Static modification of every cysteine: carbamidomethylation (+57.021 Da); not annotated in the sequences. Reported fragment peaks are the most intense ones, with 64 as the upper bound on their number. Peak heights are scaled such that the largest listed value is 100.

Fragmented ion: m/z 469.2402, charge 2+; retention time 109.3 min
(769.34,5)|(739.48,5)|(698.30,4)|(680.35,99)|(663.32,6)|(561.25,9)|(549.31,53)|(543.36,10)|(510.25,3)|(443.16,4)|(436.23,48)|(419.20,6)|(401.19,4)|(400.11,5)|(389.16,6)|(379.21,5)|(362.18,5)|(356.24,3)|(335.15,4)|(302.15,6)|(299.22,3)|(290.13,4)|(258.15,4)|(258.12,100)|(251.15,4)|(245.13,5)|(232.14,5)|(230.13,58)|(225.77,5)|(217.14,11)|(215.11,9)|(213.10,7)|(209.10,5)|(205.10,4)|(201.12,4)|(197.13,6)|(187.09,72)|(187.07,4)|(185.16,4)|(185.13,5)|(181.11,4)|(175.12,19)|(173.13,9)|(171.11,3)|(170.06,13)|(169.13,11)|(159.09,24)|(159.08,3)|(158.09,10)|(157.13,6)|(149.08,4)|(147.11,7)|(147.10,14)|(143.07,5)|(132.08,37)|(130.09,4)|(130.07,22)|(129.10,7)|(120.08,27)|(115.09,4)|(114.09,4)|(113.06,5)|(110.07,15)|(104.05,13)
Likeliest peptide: AWMLGFGR, confident
Mods: none
Backbone bonds with an ion: 6 of 7
Neutral mass: 936.466 Da
Residues the ladder does not order: A1-W2
Marked peaks: b2 = 258.12, y6 = 680.35, a2 = 230.13, y5 = 549.31, y4 = 436.23, imm F = 120.08, imm W = 159.09, y1 = 175.12, imm M = 104.05, internal ML-CO = 217.14, y1-NH3 = 158.09, y2-NH3 = 215.11, b3 = 389.16, y4-NH3 = 419.20, internal MLG = 302.15, y6-NH3 = 663.32, y2 = 232.14, y3-NH3 = 362.18, y3 = 379.21, internal ML = 245.13, internal GF = 205.10, internal LG = 171.11

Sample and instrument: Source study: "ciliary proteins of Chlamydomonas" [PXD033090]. In terms of species, the sample is from Chlamydomonas reinhardtii. Sample details: strain: 21gr (CC-1690, mt+); genotype: wild type; material: cilia. Digestion enzyme: trypsin. The spectra come from Q Exactive HF, and fragmentation was by HCD.